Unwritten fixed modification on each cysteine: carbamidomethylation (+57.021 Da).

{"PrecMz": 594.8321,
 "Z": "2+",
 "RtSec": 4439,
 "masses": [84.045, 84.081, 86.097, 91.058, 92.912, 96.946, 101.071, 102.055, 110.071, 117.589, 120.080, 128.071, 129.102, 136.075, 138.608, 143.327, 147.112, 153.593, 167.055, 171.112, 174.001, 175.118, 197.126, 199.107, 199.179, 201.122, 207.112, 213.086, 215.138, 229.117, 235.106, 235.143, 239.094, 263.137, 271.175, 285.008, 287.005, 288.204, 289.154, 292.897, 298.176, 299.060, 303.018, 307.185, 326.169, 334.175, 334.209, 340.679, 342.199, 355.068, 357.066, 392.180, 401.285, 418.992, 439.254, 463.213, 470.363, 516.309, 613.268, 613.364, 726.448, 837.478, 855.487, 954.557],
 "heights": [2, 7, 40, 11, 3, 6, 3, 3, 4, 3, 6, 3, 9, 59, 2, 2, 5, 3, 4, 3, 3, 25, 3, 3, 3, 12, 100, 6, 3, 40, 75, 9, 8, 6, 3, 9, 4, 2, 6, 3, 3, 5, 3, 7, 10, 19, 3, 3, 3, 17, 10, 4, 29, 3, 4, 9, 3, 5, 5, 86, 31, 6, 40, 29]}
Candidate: AYVEIPDIIR (almost certain, 99%)
Mods: none
Molecular formula: C55H89N13O16
Precursor mass error: -4.5 ppm
Share of listed intensity explained: 79%
Bonds covered: 8 of 9
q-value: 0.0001
Species: Nitrospira moscoviensis
Residues the ladder does not order: A1-Y2
Peak assignments: imm(E-18) (84.045); imm(L/I) (86.097); imm(E) (102.055); imm(Y) (136.075); y1 (175.118); internal VE-28 (201.122); a2 (207.112); internal PD (213.086); internal VE (229.117); b2 (235.106); internal YV-28 (235.143); internal YV (263.137); y2-17 (271.175); y2 (288.204); y5(2+) (307.185); internal IPD (326.169); b3 (334.175); internal VEI (342.199); internal YVE (392.180); y3 (401.285); internal VEIP (439.254); b4 (463.213); y4 (516.309); y5 (613.364); y6 (726.448); y7-18 (837.478); y7 (855.487); y8 (954.557)

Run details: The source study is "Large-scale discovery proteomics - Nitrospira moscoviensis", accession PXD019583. Biological source: Nitrospira moscoviensis. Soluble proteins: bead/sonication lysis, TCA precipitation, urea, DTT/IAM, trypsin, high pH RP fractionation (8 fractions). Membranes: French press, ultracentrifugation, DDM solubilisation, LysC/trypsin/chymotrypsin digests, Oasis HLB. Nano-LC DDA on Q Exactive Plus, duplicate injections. The sample: run type: fraction series; strain: M-1; genome: NZ_CP011801.1; material: cells; medium: NOB mineral salts medium with nitrite; setting: membrane bioreactor, steady state; extract: soluble protein fraction, high pH reversed-phase fractionated; fraction: high pH fraction 4. Proteins were cut into peptides with trypsin.